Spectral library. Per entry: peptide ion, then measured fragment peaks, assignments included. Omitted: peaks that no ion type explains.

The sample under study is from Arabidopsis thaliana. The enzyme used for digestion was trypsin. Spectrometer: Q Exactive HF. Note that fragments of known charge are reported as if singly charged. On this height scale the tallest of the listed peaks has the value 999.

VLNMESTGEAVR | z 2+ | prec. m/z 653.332
1093.49: 999 <y10>
848.41: 905 <y8>
719.37: 877 <y7>
185.16: 812 <a2>
327.20: 556 <b3>
979.45: 522 <y9>
213.16: 483 <b2>
531.29: 371 <y5>
632.34: 253 <y6>
175.12: 230 <y1>
246.09: 205 <internal NM>
218.10: 176 <internal NM-CO>
228.13: 153 <internal LN>
375.13: 112 <internal NME>
1206.59: 109 <y11>
1076.46: 105 <y10-NH3>
830.40: 98 <y8-H2O>
345.22: 95 <y3>
171.11: 83 <internal AV>
Probability correct: 0.90

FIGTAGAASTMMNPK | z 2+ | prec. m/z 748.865
233.16: 999 <a2>
1236.57: 535 <y13>
261.16: 511 <b2>
120.08: 462 <immonium F>
1007.47: 452 <y10>
1078.50: 275 <y11>
879.41: 252 <y8>
808.37: 190 <y7>
1218.55: 183 <y13-H2O>
244.17: 134 <y2>
318.18: 129 <b3>
358.21: 109 <y3>
1179.55: 95 <y12>
129.10: 94 <y1-H2O>
721.34: 93 <y6>
212.10: 85 <internal NP>
950.45: 84 <y9>
401.22: 77 <b4-H2O>
147.11: 73 <y1>
489.25: 66 <y4>
159.08: 54 <internal GT>
739.86: 53 <prec-H2O^2>
419.23: 52 <b4>
620.29: 45 <y5>
343.20: 43 <internal IGTA>
130.09: 38 <y1-NH3>
472.25: 38 <b5-H2O>
230.11: 36 <internal GTA>
Probability correct: 0.99

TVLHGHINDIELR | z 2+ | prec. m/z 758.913
1516.82: 999 <prec>
1203.62: 287 <y10>
1066.56: 251 <y9>
1316.71: 148 <y11>
1009.54: 101 <y8>
288.20: 72 <y2>
110.07: 72 <immonium H>
530.33: 66 <y4>
201.12: 60 <b2>
451.27: 50 <b4>
175.12: 45 <y1>
173.13: 38 <a2>
423.27: 36 <a4>
213.16: 35 <internal VL>
987.50: 33 <b9>
1229.62: 32 <b11>
645.35: 30 <b6>
251.15: 26 <internal LH>
185.16: 24 <internal VL-CO>
508.29: 22 <b5>
195.09: 21 <internal HG>
223.16: 19 <internal LH-CO>
593.31: 14 <y10-H2O^2>
1415.77: 12 <y12>
308.17: 12 <internal LHG>
417.24: 11 <y3>
Probability correct: 0.99

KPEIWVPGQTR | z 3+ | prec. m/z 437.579
558.30: 999 <y5>
654.36: 285 <b5>
461.25: 160 <y4>
468.28: 75 <b4>
159.09: 70 <immonium W>
753.43: 65 <b6>
175.12: 48 <y1>
340.19: 38 <internal PEI>
541.27: 38 <y5-NH3>
526.26: 28 <internal PEIW>
226.15: 28 <b2>
626.36: 27 <a5>
283.14: 24 <internal PGQ>
227.10: 24 <internal PE>
355.20: 23 <b3>
404.22: 23 <y3>
337.18: 20 <b3-H2O>
725.44: 18 <a6>
Probability correct: 0.99

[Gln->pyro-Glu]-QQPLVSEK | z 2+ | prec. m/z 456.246
86.10: 999 <immonium L/I>
672.39: 740 <y6>
72.08: 535 <immonium V>
70.07: 355 <immonium P>
363.19: 215 <y3>
240.10: 172 <b2>
129.10: 170 <y1-H2O>
147.11: 152 <y1>
84.04: 139 <a1>
462.26: 129 <y4>
84.08: 114 <immonium K-NH3>
212.10: 112 <a2>
102.06: 73 <immonium E>
337.15: 71 <b3>
130.09: 66 <y1-NH3>
310.21: 50 <internal PLV>
575.34: 45 <y5>
320.12: 24 <b3-NH3>
Probability correct: 0.99

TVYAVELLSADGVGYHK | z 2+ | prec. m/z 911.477
933.44: 999 <y9>
1288.65: 985 <y12>
1046.53: 745 <y10>
435.22: 659 <b4>
1159.61: 521 <y11>
364.19: 504 <b3>
660.35: 426 <y6>
201.12: 405 <b2>
1387.72: 388 <y13>
173.13: 333 <a2>
846.41: 318 <y8>
136.08: 316 <immonium Y>
504.26: 275 <y4>
417.21: 254 <b4-H2O>
1458.76: 225 <y14>
284.17: 197 <y2>
235.11: 184 <internal YA>
1621.81: 179 <y15>
663.33: 175 <b6>
334.18: 156 <internal VYA>
775.37: 151 <y7>
776.42: 148 <b7>
534.29: 138 <b5>
516.28: 137 <b5-H2O>
811.42: 126 <y15^2>
463.22: 123 <internal YAVE>
758.41: 115 <b7-H2O>
1270.65: 112 <y12-H2O>
915.44: 72 <y9-H2O>
147.11: 71 <y1>
300.15: 65 <internal AVE>
694.36: 63 <y13^2>
506.29: 62 <a5>
207.11: 61 <internal YA-CO>
1028.51: 60 <y10-H2O>
Probability correct: 0.99